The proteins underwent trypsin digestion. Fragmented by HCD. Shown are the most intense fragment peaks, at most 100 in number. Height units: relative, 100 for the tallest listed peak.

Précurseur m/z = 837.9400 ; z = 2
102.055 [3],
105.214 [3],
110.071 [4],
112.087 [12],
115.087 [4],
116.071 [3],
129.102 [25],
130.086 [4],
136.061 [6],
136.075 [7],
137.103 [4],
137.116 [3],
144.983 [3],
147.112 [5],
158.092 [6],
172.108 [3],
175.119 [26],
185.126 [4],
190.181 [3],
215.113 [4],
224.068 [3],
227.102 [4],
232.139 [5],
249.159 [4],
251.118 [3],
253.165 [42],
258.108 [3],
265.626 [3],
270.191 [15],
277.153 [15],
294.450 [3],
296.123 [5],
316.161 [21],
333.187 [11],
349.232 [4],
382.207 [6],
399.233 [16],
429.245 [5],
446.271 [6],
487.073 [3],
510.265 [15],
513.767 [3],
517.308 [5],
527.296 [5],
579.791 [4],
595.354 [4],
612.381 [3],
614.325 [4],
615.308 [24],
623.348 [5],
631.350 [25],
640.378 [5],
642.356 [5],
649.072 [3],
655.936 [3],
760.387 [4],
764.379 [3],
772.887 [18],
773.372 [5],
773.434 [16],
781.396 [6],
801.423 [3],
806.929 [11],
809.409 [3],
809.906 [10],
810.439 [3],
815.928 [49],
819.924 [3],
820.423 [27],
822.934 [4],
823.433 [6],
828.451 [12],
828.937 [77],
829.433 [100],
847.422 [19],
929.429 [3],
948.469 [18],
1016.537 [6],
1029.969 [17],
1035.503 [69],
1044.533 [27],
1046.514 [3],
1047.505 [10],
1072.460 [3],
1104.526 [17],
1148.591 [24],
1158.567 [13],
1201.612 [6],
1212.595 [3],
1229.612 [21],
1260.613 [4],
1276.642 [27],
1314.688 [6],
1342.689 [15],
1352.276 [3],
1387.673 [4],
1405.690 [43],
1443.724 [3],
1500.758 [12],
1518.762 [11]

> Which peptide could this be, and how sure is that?
LREQLSTSENALTGR 99%

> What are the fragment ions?
829.433 -> precursor-NH3++, 828.937 -> precursor-H2O++, 1035.503 -> y10+, 1405.690 -> y13+, 253.165 -> b2-NH3+, 1044.533 -> b9+, 1276.642 -> y12+, 175.119 -> y1+, 631.350 -> y6+, 615.308 -> b11++, 1148.591 -> y11+, 316.161 -> y3-NH3+, 1229.612 -> b11+, 847.422 -> y8+, 948.469 -> y9+, 772.887 -> y14-NH3++, 399.233 -> b3+, 270.191 -> b2+, 1342.689 -> b12+, 510.265 -> b4-NH3+, 1158.567 -> b10+, 1500.758 -> b14+, 828.451 -> b7+, 112.087 -> immonium R-NH3, 333.187 -> y3+, 158.092 -> y1-NH3+, 1201.612 -> a11+, 382.207 -> b3-NH3+, 1314.688 -> a12+, 781.396 -> y14++, 1016.537 -> a9+, 446.271 -> y4+, 623.348 -> b5-NH3+, 640.378 -> b5+, 527.296 -> b4+, 232.139 -> y2+, 429.245 -> y4-NH3+, 517.308 -> y5+, 614.325 -> y6-NH3+, 579.791 -> b10++, 1387.673 -> y13-H2O+, 215.113 -> y2-NH3+, 760.387 -> y7+, 185.126 -> internal AL, 1443.724 -> b13+, 810.439 -> b7-H2O+, 612.381 -> a5+, 258.108 -> internal EQ, 102.055 -> immonium E, 513.767 -> b9-H2O++

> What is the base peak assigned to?
Assignment for m/z 829.433: precursor-NH3++, i.e. the whole peptide after loss of ammonia.

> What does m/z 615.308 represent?
The ion b11++ gives the peak at m/z 615.308; it corresponds to the first 11 residues (LREQLSTSENA), charge 2+.